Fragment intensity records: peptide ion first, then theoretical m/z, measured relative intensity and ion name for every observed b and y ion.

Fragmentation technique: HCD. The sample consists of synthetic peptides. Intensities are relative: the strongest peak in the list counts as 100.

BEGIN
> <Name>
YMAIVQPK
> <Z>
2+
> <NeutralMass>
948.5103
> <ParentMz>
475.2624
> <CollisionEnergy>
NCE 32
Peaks
147.113 : 11 [y1]
244.166 : 76 [y2]
295.111 : 33 [b2]
366.148 : 14 [b3]
372.224 : 11 [y3]
471.293 : 25 [y4]
584.377 : 20 [y5]
655.414 : 100 [y6]
786.454 : 21 [y7]
END

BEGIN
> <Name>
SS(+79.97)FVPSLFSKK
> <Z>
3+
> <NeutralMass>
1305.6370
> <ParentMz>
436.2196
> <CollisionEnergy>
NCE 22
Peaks
147.113 : 4 [y1]
255.038 : 10 [b2]
255.158 : 26 [y4^2]
275.208 : 4 [y2]
311.700 : 13 [y5^2]
362.240 : 24 [y3]
403.742 : 82 [y7^2]
453.276 : 23 [y8^2]
501.174 : 16 [b4]
509.308 : 100 [y4]
526.811 : 11 [y9^2]
610.310 : 7 [y10^2]
622.392 : 16 [y5]
685.259 : 7 [b6]
709.424 : 9 [y6]
798.343 : 4 [b7]
806.477 : 46 [y7]
END

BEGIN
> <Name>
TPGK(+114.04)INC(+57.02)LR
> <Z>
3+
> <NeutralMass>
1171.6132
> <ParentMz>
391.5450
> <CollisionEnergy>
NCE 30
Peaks
175.119 : 36 [y1]
199.108 : 20 [b2]
224.620 : 4 [y3^2]
256.129 : 3 [b3]
288.203 : 37 [y2]
448.234 : 87 [y3]
459.253 : 21 [y6^2]
487.764 : 5 [y7^2]
498.267 : 11 [b4]
499.758 : 6 [b8^2]
536.290 : 33 [y8^2]
562.277 : 100 [y4]
611.351 : 5 [b5]
675.361 : 77 [y5]
917.499 : 14 [y6]
974.520 : 12 [y7]
END

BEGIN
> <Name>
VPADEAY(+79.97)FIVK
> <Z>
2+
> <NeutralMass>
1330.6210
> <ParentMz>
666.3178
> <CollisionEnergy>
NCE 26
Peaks
147.113 : 5 [y1]
197.128 : 6 [b2]
246.181 : 4 [y2]
268.166 : 3 [b3]
383.193 : 3 [b4]
506.334 : 1 [y4]
512.235 : 2 [b5]
568.257 : 1 [y9^2]
616.784 : 100 [y10^2]
749.363 : 3 [y5]
820.400 : 5 [y6]
826.302 : 1 [b7]
949.443 : 2 [y7]
973.370 : 2 [b8]
1064.470 : 8 [y8]
1086.454 : 5 [b9]
1135.507 : 13 [y9]
1185.523 : 2 [b10]
1232.560 : 3 [y10]
END

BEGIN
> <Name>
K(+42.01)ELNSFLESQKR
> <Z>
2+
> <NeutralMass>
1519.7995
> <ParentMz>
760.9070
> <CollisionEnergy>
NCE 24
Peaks
175.119 : 31 [y1]
300.155 : 100 [b2]
303.214 : 10 [y2]
413.239 : 53 [b3]
431.272 : 9 [y3]
518.305 : 50 [y4]
527.282 : 21 [b4]
554.791 : 3 [y9^2]
611.333 : 64 [y10^2]
614.314 : 16 [b5]
647.347 : 50 [y5]
675.854 : 20 [y11^2]
760.431 : 54 [y6]
874.467 : 3 [b7]
907.500 : 43 [y7]
994.532 : 69 [y8]
1003.509 : 8 [b8]
1090.542 : 3 [b9]
1108.575 : 66 [y9]
1221.659 : 71 [y10]
1350.701 : 11 [y11]
END

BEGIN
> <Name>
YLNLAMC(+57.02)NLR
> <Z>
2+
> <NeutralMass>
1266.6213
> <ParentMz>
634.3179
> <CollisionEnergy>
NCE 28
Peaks
175.119 : 5 [y1]
277.155 : 31 [b2]
391.198 : 40 [b3]
402.246 : 3 [y3]
496.244 : 3 [y8^2]
504.282 : 7 [b4]
552.786 : 1 [y9^2]
562.277 : 20 [y4]
575.319 : 3 [b5]
693.317 : 57 [y5]
764.354 : 100 [y6]
877.438 : 35 [y7]
991.481 : 95 [y8]
1104.565 : 6 [y9]
END

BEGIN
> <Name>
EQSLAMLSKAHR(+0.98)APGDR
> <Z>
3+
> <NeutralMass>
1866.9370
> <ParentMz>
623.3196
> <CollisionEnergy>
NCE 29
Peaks
175.119 : 14 [y1]
258.108 : 18 [b2]
345.140 : 8 [b3]
444.220 : 16 [y4]
458.225 : 2 [b4]
504.770 : 7 [y9^2]
515.257 : 24 [y5]
529.262 : 2 [b5]
548.286 : 20 [y10^2]
604.828 : 35 [y11^2]
670.349 : 55 [y12^2]
672.342 : 11 [y6]
705.867 : 100 [y13^2]
762.409 : 26 [y14^2]
805.925 : 98 [y15^2]
809.401 : 7 [y7]
880.438 : 7 [y8]
END

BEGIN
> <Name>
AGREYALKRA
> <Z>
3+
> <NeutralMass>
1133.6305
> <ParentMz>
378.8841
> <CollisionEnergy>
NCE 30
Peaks
129.066 : 2 [b2]
187.629 : 1 [y3^2]
207.608 : 2 [b4^2]
244.171 : 22 [y4^2]
246.156 : 14 [y2]
279.690 : 13 [y5^2]
285.167 : 8 [b3]
289.140 : 5 [b5^2]
324.659 : 3 [b6^2]
361.221 : 10 [y6^2]
374.251 : 100 [y3]
414.210 : 25 [b4]
425.743 : 1 [y7^2]
487.335 : 88 [y4]
503.793 : 4 [y8^2]
523.299 : 3 [b9^2]
532.304 : 56 [y9^2]
558.372 : 38 [y5]
577.273 : 45 [b5]
648.310 : 55 [b6]
721.436 : 3 [y6]
761.394 : 4 [b7]
850.478 : 2 [y7]
END